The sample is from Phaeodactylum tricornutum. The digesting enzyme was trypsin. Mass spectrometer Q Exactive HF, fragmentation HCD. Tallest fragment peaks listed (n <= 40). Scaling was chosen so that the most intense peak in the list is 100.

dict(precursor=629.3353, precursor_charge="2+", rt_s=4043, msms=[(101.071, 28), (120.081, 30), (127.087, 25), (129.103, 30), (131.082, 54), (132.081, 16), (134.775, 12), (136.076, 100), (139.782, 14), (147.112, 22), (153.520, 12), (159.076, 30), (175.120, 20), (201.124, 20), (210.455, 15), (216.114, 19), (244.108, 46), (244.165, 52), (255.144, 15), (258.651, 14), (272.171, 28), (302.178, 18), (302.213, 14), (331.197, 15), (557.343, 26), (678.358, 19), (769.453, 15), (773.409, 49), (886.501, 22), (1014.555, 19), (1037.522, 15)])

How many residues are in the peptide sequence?
11 residues.

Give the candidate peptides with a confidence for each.
1. GWQITDVSVPR, 99%

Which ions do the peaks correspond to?
101.071 immonium Q, 175.120 y1, 216.114 a2, 244.108 b2, 255.144 y2-NH3, 272.171 y2, 557.343 y5, 773.409 y7, 886.501 y8, 1014.555 y9

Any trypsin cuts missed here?
None.

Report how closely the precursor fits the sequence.
The calculated m/z comes out at 629.3329, for an error of +3.7 ppm.

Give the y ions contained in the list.
y1, y2, y5, y7, y8 and y9.

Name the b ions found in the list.
b2.